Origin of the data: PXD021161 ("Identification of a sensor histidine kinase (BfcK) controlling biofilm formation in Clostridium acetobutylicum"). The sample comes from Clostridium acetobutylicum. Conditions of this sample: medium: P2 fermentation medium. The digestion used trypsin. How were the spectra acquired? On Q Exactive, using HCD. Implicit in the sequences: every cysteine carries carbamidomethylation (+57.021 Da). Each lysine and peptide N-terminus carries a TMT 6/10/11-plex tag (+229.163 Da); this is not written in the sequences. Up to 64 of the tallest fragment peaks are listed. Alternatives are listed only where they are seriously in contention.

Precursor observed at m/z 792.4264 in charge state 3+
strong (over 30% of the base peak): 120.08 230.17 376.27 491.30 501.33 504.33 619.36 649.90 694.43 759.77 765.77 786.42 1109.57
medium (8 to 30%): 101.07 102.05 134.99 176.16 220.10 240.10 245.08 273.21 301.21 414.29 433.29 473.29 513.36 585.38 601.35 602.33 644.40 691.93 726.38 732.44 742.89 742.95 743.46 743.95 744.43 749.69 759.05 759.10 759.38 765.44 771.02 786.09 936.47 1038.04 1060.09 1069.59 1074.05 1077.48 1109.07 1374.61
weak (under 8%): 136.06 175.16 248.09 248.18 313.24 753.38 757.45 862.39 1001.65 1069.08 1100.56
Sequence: ALVMKPAESQY[+79.9663]DAGK [0.99]
Calculated mass: 2374.2576 Da | Precursor error: -0.1 ppm | Share of listed intensity explained: 53% | Bond coverage: 12 of 14 | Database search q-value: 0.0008
Marked peaks: 230.17 tag ion, 376.27 y(1), 759.77 precursor-H3PO4 3+, 501.33 b(5) 2+, 619.36 y(4), 504.33 y(3), 786.42 precursor-H2O 3+, 649.90 b(8) 2+, 936.47 b(12) 2+, 301.21 b(1), 1374.61 y(10), 414.29 b(2), 602.33 y(4)-NH3, 101.07 immonium Q, 513.36 b(3), 1077.48 y(7), 585.38 b(7) 2+, 601.35 y(4)-H2O, 433.29 y(2), 273.21 a(1), 102.05 immonium E, 1038.04 y(14) 2+, 644.40 b(4), 757.45 b(10) 2+, 1001.65 b(5), 862.39 y(5)